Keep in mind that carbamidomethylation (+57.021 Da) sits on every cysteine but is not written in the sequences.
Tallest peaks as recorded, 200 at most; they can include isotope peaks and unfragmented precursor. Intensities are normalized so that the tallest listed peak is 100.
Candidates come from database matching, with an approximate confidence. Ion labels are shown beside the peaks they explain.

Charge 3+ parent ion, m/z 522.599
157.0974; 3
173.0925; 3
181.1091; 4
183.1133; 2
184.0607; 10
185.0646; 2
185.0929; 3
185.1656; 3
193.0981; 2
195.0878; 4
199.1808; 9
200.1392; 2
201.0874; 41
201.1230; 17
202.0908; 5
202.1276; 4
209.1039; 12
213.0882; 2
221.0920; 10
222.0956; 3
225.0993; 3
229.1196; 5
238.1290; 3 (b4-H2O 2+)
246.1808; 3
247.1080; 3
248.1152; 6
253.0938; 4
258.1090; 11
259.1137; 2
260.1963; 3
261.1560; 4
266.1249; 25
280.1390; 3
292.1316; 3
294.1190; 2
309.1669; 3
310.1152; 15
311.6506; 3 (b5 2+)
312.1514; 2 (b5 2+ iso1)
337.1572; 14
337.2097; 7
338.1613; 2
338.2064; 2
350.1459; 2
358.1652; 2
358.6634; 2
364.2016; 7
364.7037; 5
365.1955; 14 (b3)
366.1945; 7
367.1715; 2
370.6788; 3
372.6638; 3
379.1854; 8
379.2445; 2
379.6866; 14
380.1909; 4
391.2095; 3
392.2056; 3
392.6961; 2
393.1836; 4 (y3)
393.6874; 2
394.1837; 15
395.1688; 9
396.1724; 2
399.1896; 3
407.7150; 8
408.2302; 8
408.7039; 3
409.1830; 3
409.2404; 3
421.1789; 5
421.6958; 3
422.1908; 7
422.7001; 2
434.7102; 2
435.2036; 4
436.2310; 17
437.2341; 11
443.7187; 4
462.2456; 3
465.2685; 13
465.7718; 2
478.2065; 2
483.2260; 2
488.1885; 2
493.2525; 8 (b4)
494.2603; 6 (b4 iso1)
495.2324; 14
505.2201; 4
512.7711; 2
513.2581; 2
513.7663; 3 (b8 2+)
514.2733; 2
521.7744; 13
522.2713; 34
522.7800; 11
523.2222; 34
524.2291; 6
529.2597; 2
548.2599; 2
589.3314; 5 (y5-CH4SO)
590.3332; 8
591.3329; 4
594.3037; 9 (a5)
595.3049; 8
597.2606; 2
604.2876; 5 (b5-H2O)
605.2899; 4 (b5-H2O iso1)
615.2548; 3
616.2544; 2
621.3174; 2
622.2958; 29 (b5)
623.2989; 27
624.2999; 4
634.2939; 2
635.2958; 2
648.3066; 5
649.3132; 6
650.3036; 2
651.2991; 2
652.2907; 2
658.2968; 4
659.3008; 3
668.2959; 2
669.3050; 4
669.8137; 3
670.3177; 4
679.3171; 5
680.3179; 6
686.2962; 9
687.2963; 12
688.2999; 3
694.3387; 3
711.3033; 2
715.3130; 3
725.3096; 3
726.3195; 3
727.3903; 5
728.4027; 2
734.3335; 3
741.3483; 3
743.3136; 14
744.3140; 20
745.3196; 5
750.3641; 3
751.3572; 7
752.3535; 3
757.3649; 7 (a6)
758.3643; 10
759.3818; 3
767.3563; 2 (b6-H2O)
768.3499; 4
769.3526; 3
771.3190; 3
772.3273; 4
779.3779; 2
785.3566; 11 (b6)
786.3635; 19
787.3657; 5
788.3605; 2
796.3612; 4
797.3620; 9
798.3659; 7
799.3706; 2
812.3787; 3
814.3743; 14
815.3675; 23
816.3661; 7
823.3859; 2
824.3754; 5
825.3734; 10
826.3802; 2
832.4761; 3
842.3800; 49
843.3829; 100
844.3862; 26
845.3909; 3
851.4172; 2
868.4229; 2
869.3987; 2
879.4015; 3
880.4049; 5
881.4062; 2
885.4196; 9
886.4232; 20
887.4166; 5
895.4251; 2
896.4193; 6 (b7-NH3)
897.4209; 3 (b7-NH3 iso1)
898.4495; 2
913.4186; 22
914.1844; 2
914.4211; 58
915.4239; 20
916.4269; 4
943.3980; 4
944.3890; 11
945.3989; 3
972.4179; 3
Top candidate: NHLQEYKIFNM[Oxidation]I [0.40]
Measured neutral mass: 1564.775 Da

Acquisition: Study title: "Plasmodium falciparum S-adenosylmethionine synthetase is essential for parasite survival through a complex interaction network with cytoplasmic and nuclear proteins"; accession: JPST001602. Conditions of this sample: organism: Plasmodium falciparum; strain: NF54; extract: streptavidin pull-down of biotinylated proteins; method: nanoLC-MS/MS Orbitrap Exploris 480 DDA positive mode. Cleaved with trypsin. Peptide fragmentation: HCD.